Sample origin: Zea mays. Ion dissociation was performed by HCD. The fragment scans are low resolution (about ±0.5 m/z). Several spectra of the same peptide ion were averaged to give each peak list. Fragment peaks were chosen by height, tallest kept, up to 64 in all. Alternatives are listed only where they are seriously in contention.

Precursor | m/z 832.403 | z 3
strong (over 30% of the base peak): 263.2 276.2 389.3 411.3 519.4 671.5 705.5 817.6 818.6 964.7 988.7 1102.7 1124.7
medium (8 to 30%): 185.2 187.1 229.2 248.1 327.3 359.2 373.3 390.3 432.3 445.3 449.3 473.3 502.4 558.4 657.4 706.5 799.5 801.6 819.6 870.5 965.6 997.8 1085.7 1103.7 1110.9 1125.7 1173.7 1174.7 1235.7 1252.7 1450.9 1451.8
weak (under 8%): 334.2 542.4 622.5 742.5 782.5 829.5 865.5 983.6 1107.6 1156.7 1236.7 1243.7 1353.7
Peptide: DC(+57.02)LLANKDDPTQC(+57.02)FFPAELIK [99%]
Elemental formula: C110H171N27O35S2; Share of listed intensity explained: 46%; Cleavages seen: 9 of 20
Explained peaks: 276.2 b2+; 988.7 b17-H2O++ or y17-H2O++; 389.3 b3+; 817.6 y7+; 1124.7 y9+; 964.7 y8+; 997.8 y17++ or b17++; 502.4 y4+; 1125.7 y9+ 13C; 1450.9 y12+; 965.6 y8+ 13C; 373.3 y3+; 1451.8 y12+ 13C; 248.1 a2+; 1235.7 y10-NH3+; 1110.9 y19++; 390.3 b3+ 13C; 1252.7 y10+; 799.5 y7-H2O+; 187.1 y3++; 1236.7 y10-NH3+ 13C; 1107.6 y9-NH3+; 1243.7 b11+; 622.5 b11++